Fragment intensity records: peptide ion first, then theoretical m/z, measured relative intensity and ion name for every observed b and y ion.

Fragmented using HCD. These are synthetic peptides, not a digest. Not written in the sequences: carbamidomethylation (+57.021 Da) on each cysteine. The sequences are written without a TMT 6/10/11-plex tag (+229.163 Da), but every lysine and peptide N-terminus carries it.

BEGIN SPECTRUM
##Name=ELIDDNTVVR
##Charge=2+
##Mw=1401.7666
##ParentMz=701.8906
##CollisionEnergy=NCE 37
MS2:
175.119   100 <y1>
274.187   7 <y2>
359.213   83 <b1>
373.256   6 <y3>
472.297   33 <b2>
474.303   5 <y4>
585.381   29 <b3>
588.346   75 <y5>
700.408   37 <b4>
703.373   50 <y6>
815.435   52 <b5>
929.478   26 <b6>
931.484   19 <y8>
1030.525   25 <b7>
1044.568   37 <y9>
1129.594   10 <b8>
1228.662   14 <b9>
END SPECTRUM

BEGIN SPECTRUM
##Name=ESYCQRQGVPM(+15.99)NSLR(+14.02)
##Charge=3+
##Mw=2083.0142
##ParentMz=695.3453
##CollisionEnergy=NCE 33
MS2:
189.135   67 <y1>
359.213   18 <b1>
374.195   16 <y6++>
446.245   4 <b2>
503.294   11 <y4>
527.253   39 <b6++>
591.282   18 <b7++>
609.308   16 <b3>
619.793   7 <b8++>
650.329   82 <y5>
658.349   8 <y11++>
669.327   100 <b9++>
747.382   30 <y6>
769.339   12 <b4>
791.371   10 <b11++>
863.412   10 <y14++>
891.909   21 <b13++>
897.397   11 <b5>
903.472   7 <y8>
948.451   18 <b14++>
1031.530   6 <y9>
END SPECTRUM

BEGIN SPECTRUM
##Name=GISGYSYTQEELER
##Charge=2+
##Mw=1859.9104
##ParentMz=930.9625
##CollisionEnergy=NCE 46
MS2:
175.119   96 <y1>
287.192   100 <b1>
304.162   8 <y2>
400.276   35 <b2>
417.246   18 <y3>
487.308   26 <b3>
544.329   53 <b4>
546.288   12 <y4>
675.331   3 <y5>
707.393   48 <b5>
794.425   42 <b6>
803.389   3 <y6>
957.488   11 <b7>
1058.536   5 <b8>
1154.532   2 <y9>
END SPECTRUM

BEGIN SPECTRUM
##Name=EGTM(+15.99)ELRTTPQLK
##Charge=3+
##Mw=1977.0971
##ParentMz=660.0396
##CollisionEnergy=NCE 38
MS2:
309.213   1 <y3++>
357.739   28 <y4++>
359.213   25 <b1>
376.276   42 <y1>
408.263   2 <y5++>
416.234   6 <b2>
489.360   27 <y2>
517.282   13 <b3>
531.776   4 <b7++>
582.300   2 <b8++>
593.379   100 <y8++>
617.418   10 <y3>
632.824   2 <b9++>
657.901   8 <y9++>
664.317   3 <b4>
714.471   58 <y4>
745.380   2 <b11++>
793.360   12 <b5>
801.922   1 <b12++>
810.453   2 <y12++>
815.519   11 <y5>
906.444   1 <b6>
916.567   9 <y6>
1602.836   1 <b12>
END SPECTRUM

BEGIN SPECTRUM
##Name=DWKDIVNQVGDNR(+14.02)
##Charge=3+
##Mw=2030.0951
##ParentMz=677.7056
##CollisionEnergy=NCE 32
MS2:
189.135   11 <y1>
303.178   100 <y2>
345.197   10 <b1>
418.204   2 <y3>
444.771   5 <b3++>
475.226   8 <y4>
502.284   73 <b4++>
531.276   2 <b2>
558.826   25 <b5++>
574.294   7 <y5>
608.361   31 <b6++>
665.382   21 <b7++>
702.353   5 <y6>
729.411   24 <b8++>
778.945   16 <b9++>
807.456   5 <b10++>
816.396   11 <y7>
843.960   10 <y12++>
864.970   90 <b11++>
915.464   8 <y8>
921.991   4 <b12++>
1003.561   3 <b4>
1028.548   12 <y9>
END SPECTRUM

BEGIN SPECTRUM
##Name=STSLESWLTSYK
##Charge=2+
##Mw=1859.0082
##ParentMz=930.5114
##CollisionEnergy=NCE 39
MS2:
317.202   61 <b1>
376.276   94 <y1>
418.250   38 <b2>
505.282   76 <b3>
539.339   43 <y2>
618.366   47 <b4>
626.371   62 <y3>
727.419   92 <y4>
747.409   100 <b5>
834.441   76 <b6>
840.503   56 <y5>
1020.520   51 <b7>
1026.582   25 <y6>
1113.614   45 <y7>
1133.604   31 <b8>
1234.652   19 <b9>
1242.657   20 <y8>
1321.684   9 <b10>
1442.773   14 <y10>
END SPECTRUM

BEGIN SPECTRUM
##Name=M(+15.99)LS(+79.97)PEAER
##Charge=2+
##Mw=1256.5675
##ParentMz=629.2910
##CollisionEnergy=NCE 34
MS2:
175.119   40 <y1>
304.162   8 <y2>
375.199   27 <y3>
377.206   9 <b1>
490.290   3 <b2>
601.294   100 <y5>
768.292   1 <y6>
881.376   1 <y7>
883.383   2 <b5>
954.421   1 <b6>
1083.463   1 <b7>
END SPECTRUM

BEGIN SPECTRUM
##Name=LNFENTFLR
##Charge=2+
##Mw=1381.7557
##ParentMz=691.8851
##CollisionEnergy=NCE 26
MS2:
175.119   100 <y1>
288.203   7 <y2>
343.254   61 <b1>
435.271   6 <y3>
457.297   22 <b2>
536.319   11 <y4>
604.366   15 <b3>
650.362   41 <y5>
733.408   49 <b4>
779.405   12 <y6>
847.451   21 <b5>
926.473   21 <y7>
948.499   34 <b6>
1040.516   70 <y8>
1095.567   48 <b7>
1208.651   64 <b8>
END SPECTRUM